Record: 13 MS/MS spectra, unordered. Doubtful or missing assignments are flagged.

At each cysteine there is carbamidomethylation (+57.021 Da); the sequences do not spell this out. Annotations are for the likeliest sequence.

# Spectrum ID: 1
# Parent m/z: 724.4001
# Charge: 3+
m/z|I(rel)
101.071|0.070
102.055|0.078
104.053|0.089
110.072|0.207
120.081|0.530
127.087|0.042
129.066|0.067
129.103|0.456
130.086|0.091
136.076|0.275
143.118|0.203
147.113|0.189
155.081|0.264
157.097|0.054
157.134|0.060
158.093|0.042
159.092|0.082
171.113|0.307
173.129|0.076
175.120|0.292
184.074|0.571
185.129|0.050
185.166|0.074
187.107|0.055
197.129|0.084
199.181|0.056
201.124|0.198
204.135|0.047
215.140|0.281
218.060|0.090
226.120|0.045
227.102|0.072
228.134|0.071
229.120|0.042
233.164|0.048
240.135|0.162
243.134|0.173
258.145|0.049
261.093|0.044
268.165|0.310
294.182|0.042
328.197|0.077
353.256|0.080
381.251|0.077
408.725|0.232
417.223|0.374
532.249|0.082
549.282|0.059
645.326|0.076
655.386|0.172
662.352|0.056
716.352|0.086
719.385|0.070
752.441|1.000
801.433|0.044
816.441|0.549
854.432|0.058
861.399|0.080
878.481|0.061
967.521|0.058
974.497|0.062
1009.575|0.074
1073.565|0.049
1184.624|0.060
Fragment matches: y7-CH4SO = 752.44, y7 = 816.44, int IPG = 268.17, b2 = 171.11, y1 = 175.12, y7 2+ = 408.73, a2 = 143.12, y6-CH4SO = 655.39, int LGS-H2O = 240.14, imm M = 104.05, b7 = 716.35, y4-NH3 = 532.25, imm E = 102.06, int IPGL = 381.25, y5-NH3 = 645.33, y10-CH4SO = 1009.58, y6 = 719.39, imm Q = 101.07, y4 = 549.28, b9-H2O = 854.43, b10-H2O = 967.52, int LGS = 258.15, y10 = 1073.57, y1-NH3 = 158.09
ID: GLVSEMVVGLLGSIPGLVQM[Oxidation]R (prob. 0.85); or anything else (prob. 0.15)
Molecular formula: C95H167N25O28S2
Taxon: Neurospora crassa
Measured neutral mass: 2170.178 Da

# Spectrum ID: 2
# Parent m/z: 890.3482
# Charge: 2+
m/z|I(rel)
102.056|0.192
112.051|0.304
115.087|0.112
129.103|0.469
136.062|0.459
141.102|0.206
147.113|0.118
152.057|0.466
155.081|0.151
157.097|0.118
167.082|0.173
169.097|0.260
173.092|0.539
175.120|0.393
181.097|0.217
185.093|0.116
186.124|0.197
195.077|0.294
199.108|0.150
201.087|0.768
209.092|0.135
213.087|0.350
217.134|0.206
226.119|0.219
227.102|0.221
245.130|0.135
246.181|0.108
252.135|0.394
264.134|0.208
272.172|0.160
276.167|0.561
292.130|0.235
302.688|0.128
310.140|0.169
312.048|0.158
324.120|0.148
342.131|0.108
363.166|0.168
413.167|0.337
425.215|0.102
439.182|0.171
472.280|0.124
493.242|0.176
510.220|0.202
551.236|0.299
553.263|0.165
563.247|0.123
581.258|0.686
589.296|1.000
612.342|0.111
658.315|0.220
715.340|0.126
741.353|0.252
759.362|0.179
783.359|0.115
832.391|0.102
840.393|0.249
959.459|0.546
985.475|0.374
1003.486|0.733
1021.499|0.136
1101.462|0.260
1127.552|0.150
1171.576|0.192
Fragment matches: y5 = 589.30, b2 = 201.09, y9-H3PO4 = 1003.49, b6-H3PO4 = 581.26, y2 = 276.17, a2 = 173.09, y1 = 175.12, b4-H3PO4 = 413.17, y9 2+ = 551.24, y9 = 1101.46, y6-H3PO4 = 658.32, b5-H3PO4 = 510.22, y11-H3PO4 = 1171.58, imm E = 102.06, y7-H3PO4 = 759.36
ID: AEET[Phospho]PAPFTS[Phospho]PSETR (prob. 0.98)
Molecular formula: C69H108N18O33P2
Taxon: Neurospora crassa
Measured neutral mass: 1778.682 Da

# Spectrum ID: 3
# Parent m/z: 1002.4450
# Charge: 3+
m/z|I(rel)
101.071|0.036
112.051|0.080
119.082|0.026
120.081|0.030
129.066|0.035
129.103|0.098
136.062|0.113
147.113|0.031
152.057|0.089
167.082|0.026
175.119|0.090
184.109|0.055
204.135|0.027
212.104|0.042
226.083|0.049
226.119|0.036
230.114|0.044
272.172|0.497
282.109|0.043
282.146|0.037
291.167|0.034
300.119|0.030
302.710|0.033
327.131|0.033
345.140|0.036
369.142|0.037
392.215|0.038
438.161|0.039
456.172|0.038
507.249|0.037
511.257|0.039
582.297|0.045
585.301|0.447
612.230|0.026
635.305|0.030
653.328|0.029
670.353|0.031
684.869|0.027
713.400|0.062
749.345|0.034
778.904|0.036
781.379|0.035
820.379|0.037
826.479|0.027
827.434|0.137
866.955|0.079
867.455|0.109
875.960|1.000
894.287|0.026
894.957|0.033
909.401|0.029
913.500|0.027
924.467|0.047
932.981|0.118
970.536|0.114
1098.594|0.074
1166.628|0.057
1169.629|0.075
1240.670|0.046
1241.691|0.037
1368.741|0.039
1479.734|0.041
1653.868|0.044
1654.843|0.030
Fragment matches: y18 2+ = 875.96, y2 = 272.17, y5 = 585.30, y17 2+ = 827.43, y19 2+ = 932.98, y9 = 970.54, y18-NH3 2+ = 867.46, y1 = 175.12, y18-H2O 2+ = 866.96, y11 = 1169.63, y10 = 1098.59, y6 = 713.40, int NP-CO = 184.11, y19-NH3 2+ = 924.47, y12 = 1240.67, int TGA = 230.11, y17 = 1653.87, int NP = 212.10, y14 = 1368.74, int PPS = 282.15, imm Q = 101.07, y16 2+ = 778.90, b4-H3PO4 = 345.14, int GA = 129.07, y14 2+ = 684.87, y7 = 826.48, y8 = 913.50
ID: S[Phospho]SSTESS[Phospho]TTINPPSTGAAAQGSLKPSEPR (prob. 0.10); or S[Phospho]SSTES[Phospho]STTINPPSTGAAAQGSLKPSEPR (prob. 0.10); or SS[Phospho]STES[Phospho]STTINPPSTGAAAQGSLKPSEPR (prob. 0.05); or SS[Phospho]STESS[Phospho]TTINPPSTGAAAQGSLKPSEPR (prob. 0.05); or anything else (prob. 0.70)
Positional isomers that this scan does not fully resolve.
Measured neutral mass: 3004.313 Da

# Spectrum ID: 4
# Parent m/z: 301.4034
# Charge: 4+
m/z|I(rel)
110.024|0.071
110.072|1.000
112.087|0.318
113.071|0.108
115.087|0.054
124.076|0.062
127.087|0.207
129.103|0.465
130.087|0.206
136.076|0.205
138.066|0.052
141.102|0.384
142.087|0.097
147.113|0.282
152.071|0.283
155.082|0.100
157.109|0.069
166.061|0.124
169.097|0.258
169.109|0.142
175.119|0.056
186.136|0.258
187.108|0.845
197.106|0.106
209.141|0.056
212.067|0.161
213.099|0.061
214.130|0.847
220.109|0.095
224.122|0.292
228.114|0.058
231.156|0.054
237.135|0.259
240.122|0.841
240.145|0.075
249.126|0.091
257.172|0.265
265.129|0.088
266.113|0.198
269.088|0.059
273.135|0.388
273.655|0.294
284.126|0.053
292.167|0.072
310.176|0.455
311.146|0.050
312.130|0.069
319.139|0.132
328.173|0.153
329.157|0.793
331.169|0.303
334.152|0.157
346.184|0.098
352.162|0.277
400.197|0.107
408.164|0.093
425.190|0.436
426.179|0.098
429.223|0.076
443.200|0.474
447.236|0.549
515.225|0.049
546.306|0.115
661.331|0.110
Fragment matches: imm H = 110.07, b2 = 214.13, b3 = 329.16, y3 = 447.24, b4 = 443.20, y1-H2O = 129.10, y2 = 310.18, b4-H2O = 425.19, imm R-NH3 = 112.09, y5 2+ = 331.17, y4 2+ = 273.66, y3 2+ = 224.12, y1 = 147.11, int DVH = 352.16, int VH = 237.14, a2 = 186.14, y1-NH3 = 130.09, imm Y = 136.08, y4 = 546.31, y5 = 661.33, int VHY = 400.20, b2-NH3 = 197.11, y3-H2O = 429.22, y2-H2O = 292.17, b3-NH3 = 312.13, b4-H2O 2+ = 213.10, int VH-CO = 209.14, b3-H2O = 311.15, int DVHY = 515.23
ID: RGDNVDVHYK (prob. 0.99)
Molecular formula: C51H79N17O17
Taxon: Neurospora crassa
Measured neutral mass: 1201.584 Da

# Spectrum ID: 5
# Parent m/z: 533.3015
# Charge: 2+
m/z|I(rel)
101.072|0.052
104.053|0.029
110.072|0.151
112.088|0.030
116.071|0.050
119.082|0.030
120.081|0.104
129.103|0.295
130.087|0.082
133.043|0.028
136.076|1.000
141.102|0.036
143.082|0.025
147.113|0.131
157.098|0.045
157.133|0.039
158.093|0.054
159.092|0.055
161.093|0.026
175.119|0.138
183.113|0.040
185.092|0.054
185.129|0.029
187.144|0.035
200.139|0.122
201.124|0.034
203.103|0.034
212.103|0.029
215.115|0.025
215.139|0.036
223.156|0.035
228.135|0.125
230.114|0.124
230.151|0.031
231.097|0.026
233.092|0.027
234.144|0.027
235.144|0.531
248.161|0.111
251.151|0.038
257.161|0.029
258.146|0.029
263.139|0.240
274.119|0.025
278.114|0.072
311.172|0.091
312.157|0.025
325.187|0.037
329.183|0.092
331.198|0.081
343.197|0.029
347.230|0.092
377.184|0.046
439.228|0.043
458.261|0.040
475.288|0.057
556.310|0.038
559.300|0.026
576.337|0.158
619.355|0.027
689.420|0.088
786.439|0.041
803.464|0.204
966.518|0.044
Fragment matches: imm Y = 136.08, a2 = 235.14, y1-H2O = 129.10, b2 = 263.14, y7 = 803.46, y5 = 576.34, y1 = 147.11, int NL = 228.14, int TQ = 230.11, int NL-CO = 200.14, y2 = 248.16, int NLT = 329.18, y3 = 347.23, int NLT-H2O = 311.17, y6 = 689.42, y1-NH3 = 130.09, int YN = 278.11, y4 = 475.29, imm Q = 101.07, b3 = 377.18, y8 = 966.52, y7-NH3 = 786.44, int VT-H2O = 183.11, y4-NH3 = 458.26, int LTQ-H2O = 325.19, int LT = 215.14, int LT-CO = 187.14, int VT = 201.12, y2-H2O = 230.15, int TQ-H2O = 212.10, int LTQ = 343.20
ID: VYNLTQVTK (prob. 0.99)
Molecular formula: C48H80N12O15
Taxon: Neurospora crassa
Measured neutral mass: 1064.588 Da

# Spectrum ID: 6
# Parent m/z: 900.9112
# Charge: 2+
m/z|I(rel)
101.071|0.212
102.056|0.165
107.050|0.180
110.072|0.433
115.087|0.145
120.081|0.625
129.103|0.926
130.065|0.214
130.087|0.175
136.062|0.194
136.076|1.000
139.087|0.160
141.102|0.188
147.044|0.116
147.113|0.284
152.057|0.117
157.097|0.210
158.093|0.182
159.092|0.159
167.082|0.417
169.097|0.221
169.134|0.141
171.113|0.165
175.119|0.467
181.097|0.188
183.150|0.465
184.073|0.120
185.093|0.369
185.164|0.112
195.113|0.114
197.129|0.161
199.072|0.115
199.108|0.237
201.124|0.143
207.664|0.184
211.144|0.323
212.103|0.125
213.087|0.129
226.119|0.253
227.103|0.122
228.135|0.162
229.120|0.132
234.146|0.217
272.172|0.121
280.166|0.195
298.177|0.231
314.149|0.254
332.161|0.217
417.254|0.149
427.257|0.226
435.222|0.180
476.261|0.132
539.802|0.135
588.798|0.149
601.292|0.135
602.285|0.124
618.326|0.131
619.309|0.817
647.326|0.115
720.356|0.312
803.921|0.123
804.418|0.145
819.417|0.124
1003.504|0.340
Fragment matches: y1-H2O = 129.10, y6 = 619.31, imm F = 120.08, a2 = 183.15, y10 = 1003.50, b2 = 211.14, y7 = 720.36, y1 = 147.11, int PSF-H2O = 314.15, b3 = 298.18, int PSF = 332.16, y2 = 234.15, b3-H2O = 280.17, y4 = 435.22, y1-NH3 = 130.09, imm W = 159.09, y6-H2O = 601.29, y8 = 819.42, y6-NH3 = 602.29
ID: LPSFWS[Phospho]PSVTPSSNSK (prob. 0.95)
Molecular formula: C78H118N19O28P
Taxon: Neurospora crassa
Measured neutral mass: 1799.808 Da

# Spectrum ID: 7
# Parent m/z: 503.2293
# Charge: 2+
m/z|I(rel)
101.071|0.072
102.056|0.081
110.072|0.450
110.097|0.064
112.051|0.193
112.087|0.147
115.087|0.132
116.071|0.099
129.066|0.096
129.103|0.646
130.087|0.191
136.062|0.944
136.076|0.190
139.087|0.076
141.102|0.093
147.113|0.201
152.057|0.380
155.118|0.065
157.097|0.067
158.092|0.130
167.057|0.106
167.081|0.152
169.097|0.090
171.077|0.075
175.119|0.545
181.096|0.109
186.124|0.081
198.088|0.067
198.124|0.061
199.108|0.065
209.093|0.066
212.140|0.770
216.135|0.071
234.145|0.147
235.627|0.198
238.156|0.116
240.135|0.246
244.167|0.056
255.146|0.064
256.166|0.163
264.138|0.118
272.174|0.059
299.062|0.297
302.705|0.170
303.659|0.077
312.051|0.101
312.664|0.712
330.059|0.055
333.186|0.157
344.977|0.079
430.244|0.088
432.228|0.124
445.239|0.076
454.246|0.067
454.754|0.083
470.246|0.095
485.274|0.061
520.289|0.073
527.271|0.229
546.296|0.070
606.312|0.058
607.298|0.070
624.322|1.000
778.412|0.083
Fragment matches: y6 = 624.32, y6 2+ = 312.66, y1 = 175.12, imm H = 110.07, y5 = 527.27, y4 2+ = 235.63, y3 = 333.19, imm R-NH3 = 112.09, y1-NH3 = 158.09, y5 2+ = 264.14, y4 = 470.25, y6-H2O 2+ = 303.66, b2-H3PO4 = 171.08, y6-NH3 = 607.30, y6-H2O = 606.31
ID: TS[Phospho]LPGHGTR (prob. 0.65); or T[Phospho]SLPGHGTR (prob. 0.35)
Positional isomers that this scan does not fully resolve.
Taxon: Neurospora crassa
Measured neutral mass: 1004.444 Da

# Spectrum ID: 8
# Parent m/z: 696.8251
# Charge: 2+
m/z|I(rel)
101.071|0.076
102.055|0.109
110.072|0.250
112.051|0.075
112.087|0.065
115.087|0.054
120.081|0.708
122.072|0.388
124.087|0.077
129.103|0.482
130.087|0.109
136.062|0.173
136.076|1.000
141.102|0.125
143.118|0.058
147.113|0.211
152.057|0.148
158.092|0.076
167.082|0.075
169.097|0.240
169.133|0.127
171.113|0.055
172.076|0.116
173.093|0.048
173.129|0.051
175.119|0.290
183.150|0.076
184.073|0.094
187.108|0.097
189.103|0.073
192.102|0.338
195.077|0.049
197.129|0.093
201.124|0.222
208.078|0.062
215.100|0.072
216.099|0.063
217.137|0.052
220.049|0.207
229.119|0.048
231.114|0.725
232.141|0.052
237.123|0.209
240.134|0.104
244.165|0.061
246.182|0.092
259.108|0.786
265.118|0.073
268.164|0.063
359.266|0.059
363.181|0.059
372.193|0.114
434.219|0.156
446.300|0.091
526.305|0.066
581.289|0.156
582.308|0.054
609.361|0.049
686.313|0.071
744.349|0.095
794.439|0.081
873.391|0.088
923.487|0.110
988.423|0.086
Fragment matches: imm Y = 136.08, b2-H3PO4 = 259.11, imm F = 120.08, y1-H2O = 129.10, y1 = 147.11, b3-H3PO4 = 372.19, y8 = 923.49, imm E = 102.06, y1-NH3 = 130.09, y2 = 246.18, y4 = 446.30, y7 = 794.44, b6-H3PO4 = 686.31, y3 = 359.27, y5 = 609.36
ID: [Acetyl]-S[Phospho]FLENAYSLVK (prob. 0.99)
Molecular formula: C61H94N13O22P
Taxon: Neurospora crassa
Measured neutral mass: 1391.636 Da

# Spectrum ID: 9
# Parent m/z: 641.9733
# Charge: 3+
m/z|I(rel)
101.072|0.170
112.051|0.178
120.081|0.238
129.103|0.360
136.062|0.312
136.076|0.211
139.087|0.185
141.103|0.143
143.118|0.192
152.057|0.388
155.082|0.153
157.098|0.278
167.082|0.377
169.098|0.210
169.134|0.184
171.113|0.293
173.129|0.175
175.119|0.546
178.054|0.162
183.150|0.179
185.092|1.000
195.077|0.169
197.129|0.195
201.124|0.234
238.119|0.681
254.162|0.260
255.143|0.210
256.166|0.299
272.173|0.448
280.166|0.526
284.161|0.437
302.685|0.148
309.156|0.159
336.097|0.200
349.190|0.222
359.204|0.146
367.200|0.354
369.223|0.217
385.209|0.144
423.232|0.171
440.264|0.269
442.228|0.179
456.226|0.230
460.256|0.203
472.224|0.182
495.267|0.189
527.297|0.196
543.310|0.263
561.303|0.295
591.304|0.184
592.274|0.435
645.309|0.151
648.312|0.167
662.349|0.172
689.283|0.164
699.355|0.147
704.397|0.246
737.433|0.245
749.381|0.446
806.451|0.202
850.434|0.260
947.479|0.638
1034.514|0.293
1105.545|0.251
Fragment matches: b2 = 185.09, y9 = 947.48, y1 = 175.12, y2 = 272.17, y7 = 749.38, b3 = 284.16, b2-H2O = 167.08, b4-H2O = 367.20, a3 = 256.17, y5 = 561.30, int AV = 171.11, y10 = 1034.51, a2 = 157.10, y2-H2O = 254.16, y8 = 850.43, y11 = 1105.55, int VT = 201.12, y2-NH3 = 255.14, int PA = 169.10, y4 = 460.26, int S[Phospho]PA = 336.10, int AV-CO = 143.12, int VT-CO = 173.13, y6 = 662.35, y3 = 359.20, b4 = 385.21, int PA-CO = 141.10
ID: [Acetyl]-AAVTVS[Phospho]PAASPTSTTTSPR (prob. 0.95)
Molecular formula: C77H131N22O33P
Taxon: Neurospora crassa
Measured neutral mass: 1922.898 Da

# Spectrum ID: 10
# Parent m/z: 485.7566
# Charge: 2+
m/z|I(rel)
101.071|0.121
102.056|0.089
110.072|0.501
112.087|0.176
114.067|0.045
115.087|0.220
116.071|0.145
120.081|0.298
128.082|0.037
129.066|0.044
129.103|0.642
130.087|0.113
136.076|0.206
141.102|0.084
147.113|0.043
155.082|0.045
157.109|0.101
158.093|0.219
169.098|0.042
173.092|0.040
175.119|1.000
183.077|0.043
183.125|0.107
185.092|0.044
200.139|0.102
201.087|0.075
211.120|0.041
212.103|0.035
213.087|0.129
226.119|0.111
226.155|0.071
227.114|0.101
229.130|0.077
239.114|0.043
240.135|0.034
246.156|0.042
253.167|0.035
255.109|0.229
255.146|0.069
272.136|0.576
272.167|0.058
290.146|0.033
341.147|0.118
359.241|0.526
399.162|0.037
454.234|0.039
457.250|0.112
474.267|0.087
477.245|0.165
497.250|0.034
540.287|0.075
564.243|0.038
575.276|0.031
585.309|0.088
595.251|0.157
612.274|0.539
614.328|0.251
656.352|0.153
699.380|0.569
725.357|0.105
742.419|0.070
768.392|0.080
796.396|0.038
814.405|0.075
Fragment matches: y1 = 175.12, b2 = 272.14, y6 = 699.38, b5 = 612.27, y3 = 359.24, b2-NH3 = 255.11, y1-NH3 = 158.09, imm R-NH3 = 112.09, precursor-NH3 2+ = 477.25, b5-NH3 = 595.25, int DP = 213.09, imm Q = 101.07, int DPQ = 341.15, int PQ = 226.12, b6 = 725.36, y1-H2O = 157.11, y4 = 474.27, y2-NH3 = 229.13, y7 = 814.41, int DP-CO = 185.09, y2 = 246.16, b7 = 796.40, b4 = 497.25
ID: RDPQDIAR (prob. 0.99)
Molecular formula: C39H67N15O14
Taxon: Neurospora crassa
Measured neutral mass: 969.499 Da

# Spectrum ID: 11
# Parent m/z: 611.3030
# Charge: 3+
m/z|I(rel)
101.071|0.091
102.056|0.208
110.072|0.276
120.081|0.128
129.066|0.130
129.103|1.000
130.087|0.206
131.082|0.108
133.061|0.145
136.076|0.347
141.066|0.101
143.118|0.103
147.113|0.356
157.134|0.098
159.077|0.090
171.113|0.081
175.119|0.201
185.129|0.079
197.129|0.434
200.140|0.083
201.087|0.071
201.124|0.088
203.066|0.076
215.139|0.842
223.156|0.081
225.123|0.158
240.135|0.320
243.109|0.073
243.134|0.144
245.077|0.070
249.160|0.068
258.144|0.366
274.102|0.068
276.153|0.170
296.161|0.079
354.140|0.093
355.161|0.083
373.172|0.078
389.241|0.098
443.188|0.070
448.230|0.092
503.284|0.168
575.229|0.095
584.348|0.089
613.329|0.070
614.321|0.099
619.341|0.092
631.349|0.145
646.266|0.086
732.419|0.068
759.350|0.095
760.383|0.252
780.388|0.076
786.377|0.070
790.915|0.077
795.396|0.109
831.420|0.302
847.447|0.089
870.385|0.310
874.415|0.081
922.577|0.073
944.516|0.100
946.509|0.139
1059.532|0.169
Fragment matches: y1-H2O = 129.10, a2 = 215.14, y2-H2O = 258.14, y1 = 147.11, b8-H2O = 870.39, y7 = 831.42, y6 = 760.38, a1 = 102.06, y1-NH3 = 130.09, y2 = 276.15, y9 = 1059.53, y4 = 503.28, b2-H2O = 225.12, y5 = 631.35, b2 = 243.13, y14 2+ = 795.40, int AS-CO = 131.08, int AS-H2O = 141.07, y8 = 944.52, y5-NH3 = 614.32, int LA-CO = 157.13, y3 = 389.24, imm Q = 101.07, int AS = 159.08, int DEK-H2O = 355.16, int LA = 185.13, b3-H2O = 296.16, int DEK = 373.17, int SD = 203.07, int QN = 243.11, int AE = 201.09, int DE = 245.08, int AEQN = 443.19, y5-H2O = 613.33, y14-H2O 2+ = 786.38, int ASD = 274.10
ID: ELASDEKDLAEQNIEK (prob. 0.99)
Molecular formula: C76H126N20O32
Taxon: Neurospora crassa
Measured neutral mass: 1830.887 Da

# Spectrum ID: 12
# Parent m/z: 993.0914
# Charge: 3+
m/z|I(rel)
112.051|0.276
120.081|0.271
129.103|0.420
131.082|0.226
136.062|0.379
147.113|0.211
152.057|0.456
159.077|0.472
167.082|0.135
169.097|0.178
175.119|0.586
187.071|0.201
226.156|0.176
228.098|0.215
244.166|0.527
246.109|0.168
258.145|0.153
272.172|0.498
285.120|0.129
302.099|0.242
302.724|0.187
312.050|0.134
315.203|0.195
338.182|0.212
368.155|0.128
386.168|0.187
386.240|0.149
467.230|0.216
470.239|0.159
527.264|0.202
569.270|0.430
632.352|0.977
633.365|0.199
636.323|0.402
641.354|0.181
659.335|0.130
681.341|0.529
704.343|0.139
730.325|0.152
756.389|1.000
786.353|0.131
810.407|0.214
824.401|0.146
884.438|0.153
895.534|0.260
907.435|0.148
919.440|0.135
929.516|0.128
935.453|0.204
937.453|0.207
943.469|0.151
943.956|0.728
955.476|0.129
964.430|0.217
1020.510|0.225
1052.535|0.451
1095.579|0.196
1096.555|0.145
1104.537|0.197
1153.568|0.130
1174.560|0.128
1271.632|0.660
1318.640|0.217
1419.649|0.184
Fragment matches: y11 = 1271.63, y1 = 175.12, b2 = 159.08, y11 2+ = 636.32, a2 = 131.08, y8 = 964.43, y3 = 467.23, b3-H2O = 228.10, y2 = 338.18, y21-H3PO4 2+ = 1104.54, b5-H2O = 386.17, b3 = 246.11, b4-H2O = 285.12, y18-H3PO4 2+ = 955.48, y10 = 1174.56
ID: SASGTST[Phospho]PNSGSSRPAT[Phospho]PPLGPVEDEYR (prob. 0.25); or SASGTST[Phospho]PNSGSS[Phospho]RPATPPLGPVEDEYR (prob. 0.15); or SASGTST[Phospho]PNSGS[Phospho]SRPATPPLGPVEDEYR (prob. 0.15); or SASGTS[Phospho]TPNSGSSRPAT[Phospho]PPLGPVEDEYR (prob. 0.05); or anything else (prob. 0.40)
Positional isomers that this scan does not fully resolve.
Measured neutral mass: 2976.252 Da

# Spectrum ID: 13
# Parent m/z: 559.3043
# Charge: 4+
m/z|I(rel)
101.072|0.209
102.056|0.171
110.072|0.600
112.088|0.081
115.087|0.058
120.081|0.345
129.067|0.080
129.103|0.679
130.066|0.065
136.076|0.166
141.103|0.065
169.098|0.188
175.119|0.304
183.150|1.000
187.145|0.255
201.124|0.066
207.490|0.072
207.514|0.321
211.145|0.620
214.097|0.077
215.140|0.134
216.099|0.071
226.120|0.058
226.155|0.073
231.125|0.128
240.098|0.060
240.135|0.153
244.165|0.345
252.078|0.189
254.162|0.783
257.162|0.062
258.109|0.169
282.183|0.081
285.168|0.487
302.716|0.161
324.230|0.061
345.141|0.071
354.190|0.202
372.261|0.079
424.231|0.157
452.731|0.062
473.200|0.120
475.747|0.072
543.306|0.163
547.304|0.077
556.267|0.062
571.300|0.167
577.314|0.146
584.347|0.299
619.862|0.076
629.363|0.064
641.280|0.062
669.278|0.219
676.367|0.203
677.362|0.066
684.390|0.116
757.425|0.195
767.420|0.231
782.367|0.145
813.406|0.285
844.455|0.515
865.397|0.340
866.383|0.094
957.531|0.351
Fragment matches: b2 = 254.16, y1-H2O = 129.10, y8 = 844.46, y9 = 957.53, imm F = 120.08, y2 = 244.17, b7-H2O = 865.40, y11 2+ = 584.35, b5 = 669.28, imm Q = 101.07, y7 = 757.43, imm E = 102.06, int GAE = 258.11, b5-H3PO4 = 571.30, b4-H3PO4 = 424.23, b6 = 782.37, b6-H3PO4 = 684.39, b7-NH3 = 866.38, int LAP = 282.18, imm R-NH3 = 112.09, y3 = 372.26, y12 2+ = 619.86, y2-H2O = 226.16, int SGAE = 345.14, int SGA = 216.10, y5 = 629.36, a5 = 641.28, int PII = 324.23, int GAE-H2O = 240.10
ID: RPS[Phospho]TFLTLAPIISGAEQKPK (prob. 0.70); or RPST[Phospho]FLTLAPIISGAEQKPK (prob. 0.25)
Positional isomers that this scan does not fully resolve.
Taxon: Neurospora crassa
Measured neutral mass: 2233.188 Da

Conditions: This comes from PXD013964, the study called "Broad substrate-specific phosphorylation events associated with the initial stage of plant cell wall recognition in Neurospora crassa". Sampled organism(s): Neurospora crassa. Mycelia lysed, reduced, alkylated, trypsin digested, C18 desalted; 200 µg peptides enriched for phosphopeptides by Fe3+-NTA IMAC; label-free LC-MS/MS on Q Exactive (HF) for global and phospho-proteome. Digestion enzyme: trypsin.